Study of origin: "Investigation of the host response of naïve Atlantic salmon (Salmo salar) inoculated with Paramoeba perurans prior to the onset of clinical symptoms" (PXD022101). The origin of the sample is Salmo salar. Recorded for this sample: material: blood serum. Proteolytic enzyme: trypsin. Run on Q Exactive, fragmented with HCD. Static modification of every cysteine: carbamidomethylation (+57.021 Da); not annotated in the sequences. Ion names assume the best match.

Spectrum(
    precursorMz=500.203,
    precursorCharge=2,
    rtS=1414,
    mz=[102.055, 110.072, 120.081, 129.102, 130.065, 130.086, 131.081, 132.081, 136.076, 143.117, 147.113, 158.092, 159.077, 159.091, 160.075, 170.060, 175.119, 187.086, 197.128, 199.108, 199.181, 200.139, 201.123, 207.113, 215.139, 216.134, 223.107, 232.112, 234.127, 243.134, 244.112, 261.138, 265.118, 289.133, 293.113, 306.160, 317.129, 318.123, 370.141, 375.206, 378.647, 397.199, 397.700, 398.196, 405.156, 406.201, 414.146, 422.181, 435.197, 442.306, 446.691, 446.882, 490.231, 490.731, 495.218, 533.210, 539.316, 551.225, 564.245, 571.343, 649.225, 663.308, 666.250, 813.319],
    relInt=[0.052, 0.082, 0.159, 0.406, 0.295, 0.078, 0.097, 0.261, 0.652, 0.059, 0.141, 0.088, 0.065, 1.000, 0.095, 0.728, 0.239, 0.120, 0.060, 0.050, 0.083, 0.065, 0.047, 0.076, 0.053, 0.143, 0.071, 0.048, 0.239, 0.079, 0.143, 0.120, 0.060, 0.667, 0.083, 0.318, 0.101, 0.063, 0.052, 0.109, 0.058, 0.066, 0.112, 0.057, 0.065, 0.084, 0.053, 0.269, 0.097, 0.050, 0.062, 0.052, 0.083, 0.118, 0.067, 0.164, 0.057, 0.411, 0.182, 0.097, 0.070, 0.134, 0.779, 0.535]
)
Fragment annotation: 175.119 = y1 +R, 422.181 = y3 +SC, 551.225 = y4 +E, 666.250 = y5 +D, 813.319 = y6 +F, 158.092 = y1-NH3, 318.123 = y2-NH3, 405.156 = y3-NH3, 533.210 = y4-H2O, 649.225 = y5-NH3, 306.160 = a2, 102.055 = imm E, 120.081 = imm F, 159.091 = imm W
Best hit: WFDESCR
Estimated confidence: confident, 99%
Next best: -
Modifications: only the fixed ones
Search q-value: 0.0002
Protein: Tetranectin (TETN, B5XCV4)
Position in protein: 180-186
Order taken from the database: S5-C6